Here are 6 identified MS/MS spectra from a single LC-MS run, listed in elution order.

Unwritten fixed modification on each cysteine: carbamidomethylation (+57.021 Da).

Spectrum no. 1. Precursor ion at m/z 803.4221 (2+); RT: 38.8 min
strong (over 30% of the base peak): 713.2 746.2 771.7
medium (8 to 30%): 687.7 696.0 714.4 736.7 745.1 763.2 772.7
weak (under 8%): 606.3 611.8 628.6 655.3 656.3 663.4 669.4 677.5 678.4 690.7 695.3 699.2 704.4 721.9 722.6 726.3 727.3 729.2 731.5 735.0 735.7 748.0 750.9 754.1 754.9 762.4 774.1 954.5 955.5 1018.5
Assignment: DAQGRKM(+15.99)SKSLGNVV, probability 0.90
Mods: oxidation on M7 | Chemical formula: C65H116N22O23S | Calculated monoisotopic mass: 1604.8304 Da | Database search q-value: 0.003 | From protein: Valine--tRNA ligase (vas2, O75005) | Protein positions: 647-661
Ions assigned:
y14++	746.2
b9	1018.5
b14++	745.1

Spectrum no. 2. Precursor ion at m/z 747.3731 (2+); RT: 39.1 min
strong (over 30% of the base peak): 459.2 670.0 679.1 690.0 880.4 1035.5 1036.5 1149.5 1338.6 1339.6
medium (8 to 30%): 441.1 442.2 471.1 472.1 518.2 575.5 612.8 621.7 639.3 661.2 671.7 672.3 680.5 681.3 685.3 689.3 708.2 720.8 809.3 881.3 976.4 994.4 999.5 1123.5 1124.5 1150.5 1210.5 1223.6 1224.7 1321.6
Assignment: DTKNPEKYFSKH, probability 0.99
Mods: none | Chemical formula: C67H100N18O21 | Calculated monoisotopic mass: 1492.7310 Da | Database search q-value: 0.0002 | From protein: Peroxiredoxin tpx1 (tpx1, O74887) | Protein positions: 181-192
Ions assigned:
y4	518.2
y5	681.3
y6	809.3
y8	1035.5
y9	1149.5
y9++	575.5
y10++	639.3
y11++	690.0
b4	459.2
b6	685.3
b8	976.4
b9	1123.5
b10	1210.5
b11	1338.6
b11++	670.0
b4-H2O	441.1
b11-NH3	1321.6
y8 isotope	1036.5
b9 isotope	1124.5
y9 isotope	1150.5
b11 isotope	1339.6

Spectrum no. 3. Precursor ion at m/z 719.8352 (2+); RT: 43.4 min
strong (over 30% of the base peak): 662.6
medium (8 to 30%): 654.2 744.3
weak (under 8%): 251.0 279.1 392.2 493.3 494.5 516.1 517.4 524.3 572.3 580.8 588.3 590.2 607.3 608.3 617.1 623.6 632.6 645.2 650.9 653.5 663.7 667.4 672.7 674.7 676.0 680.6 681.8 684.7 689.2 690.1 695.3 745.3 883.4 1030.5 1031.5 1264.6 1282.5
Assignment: DYLFRHNSCAR, probability 0.99
Mods: only the fixed ones | Chemical formula: C61H91N21O18S | Calculated monoisotopic mass: 1437.6572 Da | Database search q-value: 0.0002 | From protein: Extragenic suppressor of kinetochore protein 1 (ekc1, O74511) | Protein positions: 396-406
Ions assigned:
y4	493.3
y5	607.3
y6	744.3
y9++	580.8
y10++	662.6
b2	279.1
b3	392.2
b5	695.3
b10	1264.6
y5-NH3	590.2
y7-NH3	883.4
y8-NH3	1030.5
y10-H2O++	653.5
y10-NH3++	654.2
a2	251.0
y5 isotope	608.3
y6 isotope	745.3
y8-NH3 isotope	1031.5

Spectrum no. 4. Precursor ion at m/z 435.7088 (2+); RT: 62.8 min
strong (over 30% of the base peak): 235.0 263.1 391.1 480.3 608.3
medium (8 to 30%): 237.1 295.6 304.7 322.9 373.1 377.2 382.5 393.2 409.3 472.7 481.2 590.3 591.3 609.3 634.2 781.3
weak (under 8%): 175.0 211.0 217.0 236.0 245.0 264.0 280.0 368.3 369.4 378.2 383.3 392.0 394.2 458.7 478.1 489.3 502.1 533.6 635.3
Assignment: DFQSRFA, probability 0.99
Mods: none | Chemical formula: C39H55N11O12 | Calculated monoisotopic mass: 869.4032 Da | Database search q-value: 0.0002
Ions assigned:
y2	237.1
y3	393.2
y4	480.3
y5	608.3
y5++	304.7
b2	263.1
b3	391.1
b4	478.1
b5	634.2
b6	781.3
y5-H2O	590.3
y5-NH3	591.3
y5-H2O++	295.6
b2-H2O	245.0
b3-H2O	373.1
a2	235.0
b3 isotope	392.0
y3 isotope	394.2
y4 isotope	481.2
y5 isotope	609.3
b5 isotope	635.3

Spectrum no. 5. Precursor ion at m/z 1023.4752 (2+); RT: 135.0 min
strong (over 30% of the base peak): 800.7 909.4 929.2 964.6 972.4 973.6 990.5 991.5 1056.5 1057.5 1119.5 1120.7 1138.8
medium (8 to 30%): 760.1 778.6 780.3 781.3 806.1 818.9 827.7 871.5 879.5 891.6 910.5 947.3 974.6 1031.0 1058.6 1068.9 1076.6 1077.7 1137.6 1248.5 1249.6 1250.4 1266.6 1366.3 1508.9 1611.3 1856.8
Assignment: DLYECVEFPDDLLFVAT, probability 0.90
Mods: only the fixed ones | Chemical formula: C94H136N18O31S | Calculated monoisotopic mass: 2044.9340 Da | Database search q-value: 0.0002 | From protein: Phosphoribosylaminoimidazole-succinocarboxamide synthase (ade7, Q9UUB4) | Protein positions: 22-38
Ions assigned:
y7	778.6
y9	990.5
y10	1137.6
y11	1266.6
b6	780.3
b7	909.4
b8	1056.5
b6 isotope	781.3
b7 isotope	910.5

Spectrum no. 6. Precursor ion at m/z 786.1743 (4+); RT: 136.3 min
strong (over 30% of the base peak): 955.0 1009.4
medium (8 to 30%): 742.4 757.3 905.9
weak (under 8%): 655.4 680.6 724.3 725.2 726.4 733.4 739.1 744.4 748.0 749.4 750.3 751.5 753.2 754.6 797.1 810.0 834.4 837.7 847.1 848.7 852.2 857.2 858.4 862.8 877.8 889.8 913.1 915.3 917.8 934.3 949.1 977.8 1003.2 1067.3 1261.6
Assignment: DLIVEAINKAGYEGKIKIGLDVASSEFYV, probability 0.90
Mods: none | Chemical formula: C144H229N33O45 | Calculated monoisotopic mass: 3140.6645 Da | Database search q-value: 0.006 | From protein: Enolase 1-1 (eno101, P40370) | Protein positions: 226-254
Ions assigned:
y18++	1009.4
b7	754.6
b26+++	905.9
b27+++	955.0

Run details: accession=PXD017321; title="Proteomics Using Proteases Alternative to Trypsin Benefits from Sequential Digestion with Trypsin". The sample under study is from Schizosaccharomyces pombe OY26. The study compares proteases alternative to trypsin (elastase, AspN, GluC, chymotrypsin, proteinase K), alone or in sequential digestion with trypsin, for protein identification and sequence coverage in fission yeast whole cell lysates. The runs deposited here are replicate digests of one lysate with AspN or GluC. Experimental condition: strain: oy26; material: whole cell lysate; extract: in-gel digest with AspN. The digesting enzyme was Asp-N. Spectra were recorded on LTQ Orbitrap Elite using CID fragmentation. Low-resolution MS/MS; allow 0.5 m/z on fragment masses.